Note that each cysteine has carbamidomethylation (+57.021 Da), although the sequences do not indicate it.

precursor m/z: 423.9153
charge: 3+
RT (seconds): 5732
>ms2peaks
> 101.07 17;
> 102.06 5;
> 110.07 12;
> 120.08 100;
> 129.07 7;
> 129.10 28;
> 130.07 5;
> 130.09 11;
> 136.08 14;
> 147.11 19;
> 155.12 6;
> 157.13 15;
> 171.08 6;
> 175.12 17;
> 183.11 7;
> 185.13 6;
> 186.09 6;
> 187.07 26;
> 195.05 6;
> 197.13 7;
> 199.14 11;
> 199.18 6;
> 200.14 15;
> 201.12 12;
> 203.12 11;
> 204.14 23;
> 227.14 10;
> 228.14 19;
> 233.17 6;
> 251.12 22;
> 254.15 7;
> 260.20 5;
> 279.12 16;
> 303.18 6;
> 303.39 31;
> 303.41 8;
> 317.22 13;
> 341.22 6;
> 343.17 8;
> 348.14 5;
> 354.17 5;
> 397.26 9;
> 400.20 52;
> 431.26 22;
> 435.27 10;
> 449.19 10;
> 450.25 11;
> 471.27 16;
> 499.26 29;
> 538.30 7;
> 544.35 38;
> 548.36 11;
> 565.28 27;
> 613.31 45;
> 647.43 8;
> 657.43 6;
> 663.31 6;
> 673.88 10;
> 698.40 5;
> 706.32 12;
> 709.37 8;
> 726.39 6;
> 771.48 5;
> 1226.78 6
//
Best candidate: RADGVNILNLGK
Probability: 0.99
Also possible: none
Mods: none
Calculated mass: 1268.7201 Da
Measured neutral mass: 1268.724 Da
Fragment matches: 129.10 -> y1-H2O; 130.09 -> y1-NH3; 147.11 -> y1; 204.14 -> y2; 317.22 -> y3; 341.22 -> int NIL; 343.17 -> b3; 400.20 -> b4; 431.26 -> y4; 471.27 -> a5; 499.26 -> b5; 544.35 -> y5; 613.31 -> b6; 657.43 -> y6; 698.40 -> a7; 709.37 -> b7-NH3; 726.39 -> b7; 771.48 -> y7

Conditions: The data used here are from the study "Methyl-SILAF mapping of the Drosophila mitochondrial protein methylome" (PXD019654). The sample was taken from Drosophila melanogaster. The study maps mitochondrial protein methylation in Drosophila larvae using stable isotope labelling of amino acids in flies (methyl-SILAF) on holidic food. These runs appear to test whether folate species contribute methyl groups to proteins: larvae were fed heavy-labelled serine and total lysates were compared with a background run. Digested with trypsin. Acquired with HCD fragmentation.